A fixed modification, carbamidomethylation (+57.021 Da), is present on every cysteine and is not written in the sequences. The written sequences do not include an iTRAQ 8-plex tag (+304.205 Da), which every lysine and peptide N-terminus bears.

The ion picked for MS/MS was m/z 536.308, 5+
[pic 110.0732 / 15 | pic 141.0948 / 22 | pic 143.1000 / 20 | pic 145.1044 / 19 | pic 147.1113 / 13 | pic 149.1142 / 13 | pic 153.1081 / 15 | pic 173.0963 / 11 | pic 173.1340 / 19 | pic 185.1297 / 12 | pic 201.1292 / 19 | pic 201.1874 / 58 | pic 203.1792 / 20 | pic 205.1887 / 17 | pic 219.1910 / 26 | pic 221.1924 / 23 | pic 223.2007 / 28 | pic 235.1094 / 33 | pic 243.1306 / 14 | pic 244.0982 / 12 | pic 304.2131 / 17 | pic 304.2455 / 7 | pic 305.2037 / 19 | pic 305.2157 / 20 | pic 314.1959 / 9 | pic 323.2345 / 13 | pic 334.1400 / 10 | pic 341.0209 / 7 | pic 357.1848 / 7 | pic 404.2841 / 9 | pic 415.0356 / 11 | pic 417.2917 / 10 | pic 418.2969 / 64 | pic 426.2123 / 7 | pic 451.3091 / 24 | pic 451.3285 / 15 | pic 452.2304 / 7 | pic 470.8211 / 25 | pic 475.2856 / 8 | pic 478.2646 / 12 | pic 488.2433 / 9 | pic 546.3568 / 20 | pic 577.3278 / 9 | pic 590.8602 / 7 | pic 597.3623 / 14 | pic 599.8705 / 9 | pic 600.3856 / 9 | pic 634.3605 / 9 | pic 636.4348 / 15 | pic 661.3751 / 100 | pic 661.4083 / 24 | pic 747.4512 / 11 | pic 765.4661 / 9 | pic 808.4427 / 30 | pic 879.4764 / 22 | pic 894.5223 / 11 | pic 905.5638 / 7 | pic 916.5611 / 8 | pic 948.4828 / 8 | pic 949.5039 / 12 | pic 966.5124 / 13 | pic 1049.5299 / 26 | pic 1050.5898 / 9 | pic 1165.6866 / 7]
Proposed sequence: LQDFASTVEALEEGKK 99%
PTMs: only the fixed ones; Molecular formula: C98[13C]21H197N28[15N]3O37; Monoisotopic mass: 2676.5102 Da; Cleavages seen: 9 of 15; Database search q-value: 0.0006; Protein's organism: Felis catus; Observed mass: 2676.504 Da; Stretches of unproven order: T7-L11, G14-K15
Labelled peaks: 334.1400 int. DFA, 418.2969 b1, 451.3091 y1, 470.8211 y3++, 546.3568 b2, 590.8602 y5-H2O++, 599.8705 y5++, 661.3751 b3, 747.4512 y8-H2O++, 808.4427 b4, 879.4764 b5, 949.5039 b6-NH3, 966.5124 b6, 1049.5299 b7-H2O

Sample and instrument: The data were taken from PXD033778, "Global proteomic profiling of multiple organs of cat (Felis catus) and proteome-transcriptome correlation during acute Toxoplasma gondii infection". Origin (species): Felis catus. The protease used was trypsin. Tandem mass spectra were obtained on TripleTOF 5600.